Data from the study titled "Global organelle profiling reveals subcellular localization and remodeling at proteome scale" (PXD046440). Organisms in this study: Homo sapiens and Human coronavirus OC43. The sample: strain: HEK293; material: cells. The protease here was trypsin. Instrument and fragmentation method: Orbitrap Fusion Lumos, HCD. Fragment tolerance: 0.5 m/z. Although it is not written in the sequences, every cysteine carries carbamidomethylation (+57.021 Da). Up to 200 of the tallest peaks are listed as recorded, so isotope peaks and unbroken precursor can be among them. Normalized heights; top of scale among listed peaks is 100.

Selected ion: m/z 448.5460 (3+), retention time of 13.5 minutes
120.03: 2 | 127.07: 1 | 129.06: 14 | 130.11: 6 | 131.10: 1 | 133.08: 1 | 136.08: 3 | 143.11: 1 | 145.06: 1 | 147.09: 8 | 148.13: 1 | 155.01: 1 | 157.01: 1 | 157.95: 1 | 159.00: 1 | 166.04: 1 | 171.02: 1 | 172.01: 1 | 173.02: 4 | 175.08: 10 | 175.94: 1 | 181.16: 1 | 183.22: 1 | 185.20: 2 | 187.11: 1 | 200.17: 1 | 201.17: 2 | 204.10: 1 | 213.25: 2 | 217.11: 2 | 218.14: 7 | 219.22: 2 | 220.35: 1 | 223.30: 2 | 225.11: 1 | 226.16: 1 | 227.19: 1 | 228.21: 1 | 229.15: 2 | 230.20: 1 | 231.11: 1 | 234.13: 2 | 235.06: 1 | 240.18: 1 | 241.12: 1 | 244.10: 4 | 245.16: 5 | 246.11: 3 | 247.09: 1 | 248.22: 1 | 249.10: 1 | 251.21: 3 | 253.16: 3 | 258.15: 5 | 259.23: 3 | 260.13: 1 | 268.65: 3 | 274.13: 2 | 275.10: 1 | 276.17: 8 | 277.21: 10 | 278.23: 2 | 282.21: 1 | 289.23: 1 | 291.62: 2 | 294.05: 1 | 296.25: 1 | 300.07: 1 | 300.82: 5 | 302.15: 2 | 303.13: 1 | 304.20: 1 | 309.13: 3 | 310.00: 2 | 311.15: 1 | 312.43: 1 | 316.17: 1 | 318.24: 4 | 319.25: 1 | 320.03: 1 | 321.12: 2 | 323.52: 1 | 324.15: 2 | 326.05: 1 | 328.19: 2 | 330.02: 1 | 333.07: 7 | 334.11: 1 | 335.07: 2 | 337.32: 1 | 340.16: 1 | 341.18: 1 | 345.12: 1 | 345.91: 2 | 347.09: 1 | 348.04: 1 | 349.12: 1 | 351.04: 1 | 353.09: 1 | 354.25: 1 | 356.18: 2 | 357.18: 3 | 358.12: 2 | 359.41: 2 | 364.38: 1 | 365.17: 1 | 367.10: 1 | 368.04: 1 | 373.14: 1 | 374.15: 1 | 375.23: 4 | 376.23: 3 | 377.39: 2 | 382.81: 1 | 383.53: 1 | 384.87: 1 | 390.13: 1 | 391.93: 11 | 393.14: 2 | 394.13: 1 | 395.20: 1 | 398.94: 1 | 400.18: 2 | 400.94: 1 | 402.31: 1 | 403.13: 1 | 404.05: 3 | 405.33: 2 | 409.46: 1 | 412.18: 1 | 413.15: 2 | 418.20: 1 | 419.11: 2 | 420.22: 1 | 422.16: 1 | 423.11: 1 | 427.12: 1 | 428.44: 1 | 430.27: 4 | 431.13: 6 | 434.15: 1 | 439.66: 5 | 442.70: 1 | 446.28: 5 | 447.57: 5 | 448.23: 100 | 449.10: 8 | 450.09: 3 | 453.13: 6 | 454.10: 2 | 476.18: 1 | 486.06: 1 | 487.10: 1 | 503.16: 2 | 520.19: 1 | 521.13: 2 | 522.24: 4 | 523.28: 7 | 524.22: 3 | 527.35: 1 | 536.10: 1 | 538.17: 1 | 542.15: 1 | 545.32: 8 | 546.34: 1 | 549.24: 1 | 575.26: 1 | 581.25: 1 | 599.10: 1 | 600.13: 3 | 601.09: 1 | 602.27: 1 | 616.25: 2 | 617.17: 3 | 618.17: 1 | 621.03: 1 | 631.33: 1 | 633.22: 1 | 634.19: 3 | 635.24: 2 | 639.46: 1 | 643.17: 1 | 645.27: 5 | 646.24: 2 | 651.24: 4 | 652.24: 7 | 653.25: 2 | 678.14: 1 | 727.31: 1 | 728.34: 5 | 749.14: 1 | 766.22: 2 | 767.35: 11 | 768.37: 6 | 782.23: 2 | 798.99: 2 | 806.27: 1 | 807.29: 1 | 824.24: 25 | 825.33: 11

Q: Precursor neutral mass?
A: The value is 1342.616 Da, the product of (m/z − 1.00728) and 3.

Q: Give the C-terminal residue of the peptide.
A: Residue: lysine (K).

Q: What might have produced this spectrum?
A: DHAEM[Oxidation]QAVIDAK (99%)

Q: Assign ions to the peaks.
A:
- y1-18, 129.06
- y1, 147.09
- y2, 218.14
- b2, 253.16
- b5^2, 300.82
- y6^2, 309.13
- b3, 324.15
- y3, 333.07
- y4, 446.28
- b4, 453.13
- b4 isotope, 454.10
- y5, 545.32
- y5 isotope, 546.34
- b5, 600.13
- b5 isotope, 601.09
- b6, 728.34

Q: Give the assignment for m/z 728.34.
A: For m/z 728.34, the assignment is b6: the first 6 residues (DHAEMQ), charge 1+.